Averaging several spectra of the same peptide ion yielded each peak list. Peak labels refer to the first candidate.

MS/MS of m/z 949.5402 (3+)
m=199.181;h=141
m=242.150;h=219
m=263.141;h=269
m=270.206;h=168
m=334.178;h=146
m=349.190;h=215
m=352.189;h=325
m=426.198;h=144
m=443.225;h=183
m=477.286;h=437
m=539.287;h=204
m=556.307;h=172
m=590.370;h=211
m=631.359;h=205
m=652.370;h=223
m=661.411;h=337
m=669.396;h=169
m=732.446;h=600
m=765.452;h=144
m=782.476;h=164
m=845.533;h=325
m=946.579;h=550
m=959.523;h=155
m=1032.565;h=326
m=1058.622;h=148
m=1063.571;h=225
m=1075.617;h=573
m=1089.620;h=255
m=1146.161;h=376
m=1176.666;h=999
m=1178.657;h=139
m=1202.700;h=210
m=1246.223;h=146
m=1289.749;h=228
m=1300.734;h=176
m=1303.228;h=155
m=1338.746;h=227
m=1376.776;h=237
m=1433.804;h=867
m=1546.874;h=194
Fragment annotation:
y3 +MAK: 349.190
y4 +K: 477.286
y5 +I: 590.370
y6 +A: 661.411
y7 +A: 732.446
y8 +L: 845.533
y9 +T: 946.579
y10 +E: 1075.617
y11 +T: 1176.666
y12 +L: 1289.749
y13 +S: 1376.776
y14 +G: 1433.804
y15 +I: 1546.874
y20++: 1089.620
y21++ +L: 1146.161
y22++ +I: 1202.700
y23++ +S: 1246.223
y24++ +N: 1303.228
y25++ +A: 1338.746
b3 +GIA: 242.150
b5 +NS: 443.225
b6 +I: 556.307
b7 +L: 669.396
b8 +I: 782.476
b12: 1300.734
b5-NH3: 426.198
b6-NH3: 539.287
b7-NH3: 652.370
b8-NH3: 765.452
Plausible peptides:
#1 GIANSILIKFN(deam)QIGSLTETLAAIKMAK 0.99
Modifications: deamidation on N11; Formula: C128H220N32O38S; Monoisotopic mass: 2845.5987 Da; Intensity explained: 80%; Protein's organism: Escherichia coli; Order not shown by the fragments: G1-I2, K9-Q12, M25-K27

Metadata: The origin of the sample is Escherichia coli. Fragmented using HCD.